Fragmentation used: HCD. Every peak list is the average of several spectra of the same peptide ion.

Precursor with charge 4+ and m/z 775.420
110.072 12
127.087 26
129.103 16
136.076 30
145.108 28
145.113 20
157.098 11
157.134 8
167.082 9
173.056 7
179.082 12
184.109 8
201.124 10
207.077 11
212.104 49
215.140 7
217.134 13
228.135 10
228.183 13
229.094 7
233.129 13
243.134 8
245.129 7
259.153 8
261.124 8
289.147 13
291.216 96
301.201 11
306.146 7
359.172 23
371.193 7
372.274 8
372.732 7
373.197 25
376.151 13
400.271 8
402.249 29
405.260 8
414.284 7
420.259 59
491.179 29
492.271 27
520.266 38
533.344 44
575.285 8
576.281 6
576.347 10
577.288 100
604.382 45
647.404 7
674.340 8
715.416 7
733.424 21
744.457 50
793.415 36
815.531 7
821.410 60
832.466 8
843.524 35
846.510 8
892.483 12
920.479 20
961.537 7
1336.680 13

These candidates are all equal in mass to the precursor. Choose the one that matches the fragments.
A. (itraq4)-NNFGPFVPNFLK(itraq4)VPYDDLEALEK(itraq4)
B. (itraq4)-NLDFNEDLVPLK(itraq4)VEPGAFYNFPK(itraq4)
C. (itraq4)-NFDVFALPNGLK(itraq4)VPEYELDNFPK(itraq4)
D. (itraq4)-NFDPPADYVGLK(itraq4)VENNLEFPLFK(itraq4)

Answer: A

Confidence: secure, 99%
Peaks accounted for: b4 = 577.288, y1 = 291.216, b6 = 821.410, y2 = 420.259, int. PNFLK(itraq4) = 744.457, int. PN = 212.104, y4 = 604.382, y3 = 533.344, b3 = 520.266, a6 = 793.415, int. PNFLK(itraq4)V = 843.524, imm(Y) = 136.076, int. PYDD = 491.179, y2-H2O = 402.249, cleaved tag = 145.108, a3 = 492.271, b2 = 373.197, int. PNF = 359.172, y5 = 733.424, b7 = 920.479, int. PF-CO = 217.134, y10 = 1336.680, int. PYD = 376.151, int. PY-CO = 233.129, a7 = 892.483, int. LE = 243.134, y6 = 846.510, b1 = 259.153, int. PN-CO = 184.109, b12(2+) = 832.466, int. K(itraq4)V = 372.274, b5 = 674.340, int. PY = 261.124, y5-H2O = 715.416, int. NFLK(itraq4) = 647.404, int. PF = 245.129, y7 = 961.537, int. LE-CO = 215.140